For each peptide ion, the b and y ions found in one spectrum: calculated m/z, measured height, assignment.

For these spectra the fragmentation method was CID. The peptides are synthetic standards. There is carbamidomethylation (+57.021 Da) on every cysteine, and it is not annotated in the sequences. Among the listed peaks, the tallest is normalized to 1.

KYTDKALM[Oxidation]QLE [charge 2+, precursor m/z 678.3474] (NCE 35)
```
1) m/z=261.145, I=0.05 (y2)
2) m/z=292.166, I=0.06 (b2)
3) m/z=354.190, I=0.01 (b6++)
4) m/z=389.203, I=0.10 (y3)
5) m/z=393.213, I=0.03 (b3)
6) m/z=484.250, I=0.06 (b8++)
7) m/z=508.240, I=0.29 (b4)
8) m/z=536.238, I=0.09 (y4)
9) m/z=548.279, I=0.18 (b9++)
10) m/z=604.821, I=1.00 (b10++)
11) m/z=614.300, I=0.05 (y10++)
12) m/z=636.335, I=0.15 (b5)
13) m/z=649.323, I=0.06 (y5)
14) m/z=707.372, I=0.08 (b6)
15) m/z=720.360, I=0.03 (y6)
16) m/z=820.456, I=0.23 (b7)
17) m/z=848.455, I=0.20 (y7)
18) m/z=963.482, I=0.07 (y8)
19) m/z=967.492, I=0.18 (b8)
20) m/z=1064.529, I=0.22 (y9)
21) m/z=1095.550, I=0.07 (b9)
22) m/z=1227.593, I=0.26 (y10)
```

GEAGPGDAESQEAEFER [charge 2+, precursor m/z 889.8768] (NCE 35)
```
1) m/z=304.162, I=0.03 (y2)
2) m/z=451.230, I=0.26 (y3)
3) m/z=469.204, I=0.02 (b6)
4) m/z=562.746, I=0.03 (y9++)
5) m/z=580.273, I=0.20 (y4)
6) m/z=584.231, I=0.06 (b7)
7) m/z=598.265, I=0.02 (y10++)
8) m/z=651.310, I=0.23 (y5)
9) m/z=655.268, I=0.05 (b8)
10) m/z=732.815, I=1.00 (y13++)
11) m/z=761.326, I=0.97 (y14++)
12) m/z=780.352, I=0.20 (y6)
13) m/z=784.311, I=0.11 (b9)
14) m/z=796.845, I=0.79 (y15++)
15) m/z=871.343, I=0.10 (b10)
16) m/z=908.411, I=0.12 (y7)
17) m/z=995.443, I=0.52 (y8)
18) m/z=999.401, I=0.06 (b11)
19) m/z=1124.485, I=0.31 (y9)
20) m/z=1128.444, I=0.08 (b12)
21) m/z=1195.523, I=0.39 (y10)
22) m/z=1199.481, I=0.08 (b13)
23) m/z=1310.550, I=0.14 (y11)
24) m/z=1328.524, I=0.12 (b14)
25) m/z=1367.571, I=0.04 (y12)
26) m/z=1464.624, I=0.10 (y13)
27) m/z=1475.592, I=0.04 (b15)
28) m/z=1521.645, I=0.03 (y14)
29) m/z=1604.635, I=0.04 (b16)
```

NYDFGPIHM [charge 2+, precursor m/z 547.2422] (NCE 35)
```
1) m/z=277.641, I=0.02 (y5++)
2) m/z=278.114, I=0.40 (b2)
3) m/z=287.117, I=0.08 (y2)
4) m/z=351.176, I=0.01 (y6++)
5) m/z=393.140, I=0.22 (b3)
6) m/z=400.201, I=0.09 (y3)
7) m/z=472.717, I=0.07 (b8++)
8) m/z=490.221, I=0.12 (y8++)
9) m/z=497.254, I=0.21 (y4)
10) m/z=540.209, I=0.07 (b4)
11) m/z=554.276, I=0.25 (y5)
12) m/z=597.230, I=0.11 (b5)
13) m/z=694.283, I=0.06 (b6)
14) m/z=701.344, I=0.47 (y6)
15) m/z=807.367, I=0.02 (b7)
16) m/z=816.371, I=1.00 (y7)
17) m/z=944.426, I=0.03 (b8)
```

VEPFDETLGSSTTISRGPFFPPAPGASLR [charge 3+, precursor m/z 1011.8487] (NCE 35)
```
1) m/z=433.248, I=0.02 (y9++)
2) m/z=600.346, I=0.02 (y6)
3) m/z=768.436, I=0.02 (y8)
4) m/z=778.920, I=0.06 (y15++)
5) m/z=835.462, I=0.01 (y16++)
6) m/z=865.489, I=0.10 (y9)
7) m/z=885.986, I=0.02 (y17++)
8) m/z=931.441, I=0.04 (b8)
9) m/z=936.510, I=1.00 (y18++)
10) m/z=937.960, I=0.04 (b18++)
11) m/z=980.026, I=0.05 (y19++)
12) m/z=988.462, I=0.02 (b9)
13) m/z=1023.542, I=0.04 (y20++)
14) m/z=1052.053, I=0.15 (y21++)
15) m/z=1075.494, I=0.02 (b10)
16) m/z=1085.029, I=0.06 (b20++)
17) m/z=1108.595, I=0.06 (y22++)
18) m/z=1133.555, I=0.01 (b21++)
19) m/z=1159.119, I=0.03 (y23++)
20) m/z=1159.626, I=0.03 (y11)
21) m/z=1217.600, I=0.02 (b23++)
22) m/z=1223.640, I=0.03 (y24++)
23) m/z=1281.153, I=0.03 (y25++)
24) m/z=1313.700, I=0.01 (y13)
25) m/z=1403.214, I=0.12 (y27++)
```

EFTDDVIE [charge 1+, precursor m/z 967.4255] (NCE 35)
```
1) m/z=475.240, I=0.03 (y4)
2) m/z=493.193, I=0.03 (b4)
3) m/z=590.267, I=0.29 (y5)
4) m/z=608.220, I=0.07 (b5)
5) m/z=691.314, I=0.05 (y6)
6) m/z=707.288, I=0.84 (b6)
7) m/z=820.372, I=1.00 (b7)
```